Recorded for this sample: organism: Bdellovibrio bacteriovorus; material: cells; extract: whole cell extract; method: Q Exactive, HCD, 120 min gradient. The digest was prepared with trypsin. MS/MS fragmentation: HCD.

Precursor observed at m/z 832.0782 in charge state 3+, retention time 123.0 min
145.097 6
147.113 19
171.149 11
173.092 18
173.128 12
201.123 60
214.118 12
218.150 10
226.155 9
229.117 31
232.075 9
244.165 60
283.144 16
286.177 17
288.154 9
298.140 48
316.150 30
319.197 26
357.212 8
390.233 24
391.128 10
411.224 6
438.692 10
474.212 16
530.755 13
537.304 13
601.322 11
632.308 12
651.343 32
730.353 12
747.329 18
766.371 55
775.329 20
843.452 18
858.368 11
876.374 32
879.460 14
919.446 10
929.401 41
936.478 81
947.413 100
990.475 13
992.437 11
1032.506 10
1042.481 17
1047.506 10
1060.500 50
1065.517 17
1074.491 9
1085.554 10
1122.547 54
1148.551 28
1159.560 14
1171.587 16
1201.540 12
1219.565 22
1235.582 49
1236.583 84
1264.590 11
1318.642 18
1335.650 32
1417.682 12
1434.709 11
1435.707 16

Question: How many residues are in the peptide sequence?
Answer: 25 residues long.

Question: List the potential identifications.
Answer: TALAM(ox)GADEAIVVNGEGLDNFATAK
Conf.: 0.99
Competing matches: none

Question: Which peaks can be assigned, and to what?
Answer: 145.097 -> a2; 147.113 -> y1; 173.092 -> b2; 201.123 -> y2-NH3; 214.118 -> internal-VN; 218.150 -> y2; 229.117 -> internal-LD; 286.177 -> b3; 319.197 -> y3; 357.212 -> b4; 390.233 -> y4; 391.128 -> internal-M(ox)GAD; 537.304 -> y5; 632.308 -> b7; 651.343 -> y6; 747.329 -> b8; 766.371 -> y7; 858.368 -> b9-H2O; 876.374 -> b9; 879.460 -> y8; 919.446 -> y9-NH3; 929.401 -> b10-H2O; 936.478 -> y9; 947.413 -> b10; 1032.506 -> a11; 1042.481 -> b11-H2O; 1047.506 -> y10-H2O; 1060.500 -> b11; 1065.517 -> y10; 1122.547 -> y11; 1159.560 -> b12; 1219.565 -> y12-NH3; 1236.583 -> y12; 1318.642 -> y13-NH3; 1335.650 -> y13; 1417.682 -> y14-NH3; 1434.709 -> y14; 1435.707 -> y14 13C